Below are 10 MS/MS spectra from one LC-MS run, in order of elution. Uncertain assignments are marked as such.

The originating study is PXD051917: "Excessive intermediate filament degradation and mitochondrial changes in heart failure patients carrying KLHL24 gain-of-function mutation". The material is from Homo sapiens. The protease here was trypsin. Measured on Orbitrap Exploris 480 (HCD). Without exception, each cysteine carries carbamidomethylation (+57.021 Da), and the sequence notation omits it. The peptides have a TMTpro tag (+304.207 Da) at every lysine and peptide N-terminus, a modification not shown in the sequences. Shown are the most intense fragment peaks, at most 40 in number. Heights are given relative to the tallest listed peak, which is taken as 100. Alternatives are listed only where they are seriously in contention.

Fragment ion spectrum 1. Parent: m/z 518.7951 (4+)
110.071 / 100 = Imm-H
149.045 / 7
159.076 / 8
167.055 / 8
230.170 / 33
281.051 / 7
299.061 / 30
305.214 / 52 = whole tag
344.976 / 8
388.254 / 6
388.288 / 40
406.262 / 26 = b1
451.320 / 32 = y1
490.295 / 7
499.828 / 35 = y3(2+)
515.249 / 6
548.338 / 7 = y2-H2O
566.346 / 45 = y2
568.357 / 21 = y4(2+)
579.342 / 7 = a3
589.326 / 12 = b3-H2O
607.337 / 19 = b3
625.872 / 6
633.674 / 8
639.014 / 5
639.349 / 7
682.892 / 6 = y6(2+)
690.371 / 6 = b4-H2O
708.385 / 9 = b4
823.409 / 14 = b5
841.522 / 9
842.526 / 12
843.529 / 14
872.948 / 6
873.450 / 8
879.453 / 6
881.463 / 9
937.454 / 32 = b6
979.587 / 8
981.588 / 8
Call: TNSTN(+0.98)NHKDK (confidence 0.50); else TNSTNN(+0.98)HKDK (confidence 0.50)
The site of the modification is ambiguous.
Taxon: Homo sapiens

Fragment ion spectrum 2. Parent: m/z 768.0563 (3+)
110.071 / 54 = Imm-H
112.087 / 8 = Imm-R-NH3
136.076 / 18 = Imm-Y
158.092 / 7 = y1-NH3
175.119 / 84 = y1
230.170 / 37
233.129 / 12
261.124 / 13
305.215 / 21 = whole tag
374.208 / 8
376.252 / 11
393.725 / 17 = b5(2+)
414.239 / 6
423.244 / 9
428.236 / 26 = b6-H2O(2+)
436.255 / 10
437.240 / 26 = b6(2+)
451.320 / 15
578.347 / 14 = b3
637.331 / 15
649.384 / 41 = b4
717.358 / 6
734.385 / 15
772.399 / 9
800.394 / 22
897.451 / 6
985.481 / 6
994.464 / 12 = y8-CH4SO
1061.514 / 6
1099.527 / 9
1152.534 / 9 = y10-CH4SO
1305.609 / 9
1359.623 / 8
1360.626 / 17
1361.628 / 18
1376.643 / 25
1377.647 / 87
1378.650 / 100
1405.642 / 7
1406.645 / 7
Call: TTAAHSLVGTPYYM(+15.99)SPER via the M+1 peak (confidence 0.55); else TTAAHSLVGTP(+15.99)YYMSPER via the M+1 peak (confidence 0.10); else TTAAHSLVGTPYYMSP(+15.99)ER via the M+1 peak (confidence 0.10)
The site of the modification is ambiguous.

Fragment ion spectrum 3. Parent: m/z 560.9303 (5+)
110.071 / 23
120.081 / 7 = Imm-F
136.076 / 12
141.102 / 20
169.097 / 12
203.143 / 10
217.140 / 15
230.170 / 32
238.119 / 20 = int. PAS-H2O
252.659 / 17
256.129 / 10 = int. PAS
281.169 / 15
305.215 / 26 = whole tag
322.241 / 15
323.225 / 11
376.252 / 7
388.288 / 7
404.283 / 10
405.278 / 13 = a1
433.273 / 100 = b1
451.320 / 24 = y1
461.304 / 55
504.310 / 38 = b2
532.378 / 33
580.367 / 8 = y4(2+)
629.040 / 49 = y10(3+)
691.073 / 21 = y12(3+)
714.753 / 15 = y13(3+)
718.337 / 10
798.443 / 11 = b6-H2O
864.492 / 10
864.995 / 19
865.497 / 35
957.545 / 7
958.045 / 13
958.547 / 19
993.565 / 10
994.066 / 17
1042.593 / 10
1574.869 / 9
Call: QAGPASVPLRTEEEFKK via the M+1 peak (confidence 0.90)
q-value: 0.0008; Taxon: Homo sapiens; Order not shown by the fragments: G3-P4, S6-V7, P8-E13, E14-K16

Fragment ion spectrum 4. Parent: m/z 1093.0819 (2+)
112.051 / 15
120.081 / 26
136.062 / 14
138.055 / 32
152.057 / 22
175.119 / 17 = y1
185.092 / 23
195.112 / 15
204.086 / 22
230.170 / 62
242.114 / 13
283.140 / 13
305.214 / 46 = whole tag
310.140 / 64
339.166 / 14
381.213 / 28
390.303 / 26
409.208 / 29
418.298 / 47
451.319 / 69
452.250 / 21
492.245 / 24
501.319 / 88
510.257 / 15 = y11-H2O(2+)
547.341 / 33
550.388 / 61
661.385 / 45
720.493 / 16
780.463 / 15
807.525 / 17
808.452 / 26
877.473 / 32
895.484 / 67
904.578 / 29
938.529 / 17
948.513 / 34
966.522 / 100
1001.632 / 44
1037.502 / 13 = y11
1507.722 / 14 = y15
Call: TGLTPLMEAASGGYAEVGR via the M+1 peak (confidence 0.60)

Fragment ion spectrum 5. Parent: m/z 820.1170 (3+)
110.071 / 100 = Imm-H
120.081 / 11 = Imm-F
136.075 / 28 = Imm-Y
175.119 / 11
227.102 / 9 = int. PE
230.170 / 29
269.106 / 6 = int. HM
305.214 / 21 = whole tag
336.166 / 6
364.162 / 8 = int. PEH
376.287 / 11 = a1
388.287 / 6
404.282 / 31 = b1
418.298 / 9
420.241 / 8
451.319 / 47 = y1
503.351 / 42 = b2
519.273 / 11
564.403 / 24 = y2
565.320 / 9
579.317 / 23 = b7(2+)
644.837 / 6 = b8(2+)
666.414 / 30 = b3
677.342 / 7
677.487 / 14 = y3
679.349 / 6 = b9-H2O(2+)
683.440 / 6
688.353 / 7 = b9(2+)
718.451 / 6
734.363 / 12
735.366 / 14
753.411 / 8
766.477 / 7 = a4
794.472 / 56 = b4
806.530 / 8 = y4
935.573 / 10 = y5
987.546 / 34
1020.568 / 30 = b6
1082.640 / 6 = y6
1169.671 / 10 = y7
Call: VVYQPEHMSFEELLK via the M+1 peak (confidence 0.99)
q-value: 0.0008; Taxon: Homo sapiens; Order not shown by the fragments: P5-E6

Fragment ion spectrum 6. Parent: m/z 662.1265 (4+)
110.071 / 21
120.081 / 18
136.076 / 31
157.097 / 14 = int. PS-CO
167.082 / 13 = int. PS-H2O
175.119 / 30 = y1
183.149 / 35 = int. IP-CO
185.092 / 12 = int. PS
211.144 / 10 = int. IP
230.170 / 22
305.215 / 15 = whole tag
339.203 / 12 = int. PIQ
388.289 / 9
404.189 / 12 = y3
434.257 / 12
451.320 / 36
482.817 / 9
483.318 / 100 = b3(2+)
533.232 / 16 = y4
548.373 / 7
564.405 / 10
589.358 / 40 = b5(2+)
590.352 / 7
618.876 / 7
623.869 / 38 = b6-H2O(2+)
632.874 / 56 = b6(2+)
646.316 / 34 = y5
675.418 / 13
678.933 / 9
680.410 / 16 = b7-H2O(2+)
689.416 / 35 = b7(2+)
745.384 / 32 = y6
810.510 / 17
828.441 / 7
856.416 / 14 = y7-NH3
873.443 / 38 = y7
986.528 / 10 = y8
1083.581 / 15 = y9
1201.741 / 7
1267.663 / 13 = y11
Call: KLDPDSIPSPIQVIENDR via the M+1 peak (confidence 0.99)
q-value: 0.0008; Taxon: Homo sapiens; Order not shown by the fragments: K1-D3, P4-D5, P8-S9, N16-D17

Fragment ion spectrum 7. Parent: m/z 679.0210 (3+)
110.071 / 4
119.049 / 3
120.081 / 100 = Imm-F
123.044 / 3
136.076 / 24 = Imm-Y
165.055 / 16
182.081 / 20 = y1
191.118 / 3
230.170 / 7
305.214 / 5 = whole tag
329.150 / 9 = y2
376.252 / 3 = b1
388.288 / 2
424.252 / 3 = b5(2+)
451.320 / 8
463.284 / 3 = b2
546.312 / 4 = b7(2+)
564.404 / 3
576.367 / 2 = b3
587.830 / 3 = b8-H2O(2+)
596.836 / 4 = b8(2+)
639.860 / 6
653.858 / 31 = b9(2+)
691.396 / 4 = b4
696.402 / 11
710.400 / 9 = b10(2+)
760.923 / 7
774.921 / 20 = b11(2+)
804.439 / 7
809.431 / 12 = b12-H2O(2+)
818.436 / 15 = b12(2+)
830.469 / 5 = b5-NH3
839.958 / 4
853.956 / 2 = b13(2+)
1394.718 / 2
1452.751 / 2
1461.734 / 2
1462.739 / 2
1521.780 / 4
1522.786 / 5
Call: ASLDRPFTNLESAFY (confidence 0.99)
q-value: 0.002; Taxon: Homo sapiens; Order not shown by the fragments: P6-F7

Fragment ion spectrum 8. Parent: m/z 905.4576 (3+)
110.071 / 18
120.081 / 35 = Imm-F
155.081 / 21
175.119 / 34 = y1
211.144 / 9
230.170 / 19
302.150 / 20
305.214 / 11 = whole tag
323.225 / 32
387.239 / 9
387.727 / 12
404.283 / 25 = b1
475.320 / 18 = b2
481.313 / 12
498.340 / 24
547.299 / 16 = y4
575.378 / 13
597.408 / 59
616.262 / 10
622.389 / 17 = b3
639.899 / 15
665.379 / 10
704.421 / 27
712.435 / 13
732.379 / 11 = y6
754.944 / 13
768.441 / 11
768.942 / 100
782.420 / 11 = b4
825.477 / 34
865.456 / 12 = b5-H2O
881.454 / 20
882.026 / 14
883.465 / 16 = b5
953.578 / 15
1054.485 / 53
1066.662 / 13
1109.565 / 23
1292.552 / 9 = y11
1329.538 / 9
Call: VAFCTVNVILTDDNDNAPQFR via the M+1 peak (confidence 0.90)
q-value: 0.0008; Taxon: Homo sapiens; Order not shown by the fragments: V6-L10, T11-D15, N16-A17, P18-F20

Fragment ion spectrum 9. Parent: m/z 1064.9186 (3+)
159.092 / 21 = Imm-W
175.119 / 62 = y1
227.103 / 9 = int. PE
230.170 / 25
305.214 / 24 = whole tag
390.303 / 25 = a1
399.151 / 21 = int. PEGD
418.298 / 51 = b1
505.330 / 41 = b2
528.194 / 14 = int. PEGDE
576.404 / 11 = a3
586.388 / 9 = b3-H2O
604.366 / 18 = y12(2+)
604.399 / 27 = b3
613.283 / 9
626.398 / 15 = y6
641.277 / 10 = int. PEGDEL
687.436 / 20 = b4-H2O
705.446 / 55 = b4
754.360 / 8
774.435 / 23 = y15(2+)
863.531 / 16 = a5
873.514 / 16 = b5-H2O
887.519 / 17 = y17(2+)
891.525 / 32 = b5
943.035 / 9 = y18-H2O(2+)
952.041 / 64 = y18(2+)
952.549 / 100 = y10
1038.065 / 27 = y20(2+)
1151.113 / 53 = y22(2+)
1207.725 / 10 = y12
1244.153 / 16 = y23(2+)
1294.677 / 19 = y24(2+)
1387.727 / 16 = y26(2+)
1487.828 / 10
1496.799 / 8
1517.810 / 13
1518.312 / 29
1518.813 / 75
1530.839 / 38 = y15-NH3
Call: LSVTWPEGDELLPNEVRPAGTPIGALR via the M+1 peak (confidence 0.99)
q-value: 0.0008; Taxon: Homo sapiens; Order not shown by the fragments: P6-E7, G8-D9, P13-E15, V16-R17, P18-T21, P22-L26

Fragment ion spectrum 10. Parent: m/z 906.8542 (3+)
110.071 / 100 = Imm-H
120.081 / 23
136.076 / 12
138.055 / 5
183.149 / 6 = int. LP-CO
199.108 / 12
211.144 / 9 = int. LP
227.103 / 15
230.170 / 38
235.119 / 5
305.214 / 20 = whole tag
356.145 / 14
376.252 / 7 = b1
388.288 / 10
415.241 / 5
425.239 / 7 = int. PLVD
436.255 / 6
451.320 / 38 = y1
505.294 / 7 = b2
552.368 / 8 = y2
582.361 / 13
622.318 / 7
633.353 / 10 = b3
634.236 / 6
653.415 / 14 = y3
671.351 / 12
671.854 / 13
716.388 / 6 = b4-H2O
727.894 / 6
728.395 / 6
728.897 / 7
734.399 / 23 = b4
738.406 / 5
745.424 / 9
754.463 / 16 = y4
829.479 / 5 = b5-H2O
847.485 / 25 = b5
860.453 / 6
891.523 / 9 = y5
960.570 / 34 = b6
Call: AEQTILPLVDEALQHTTTK via the M+2 peak (confidence 0.99)
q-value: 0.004; Taxon: Homo sapiens; Order not shown by the fragments: P7-Q14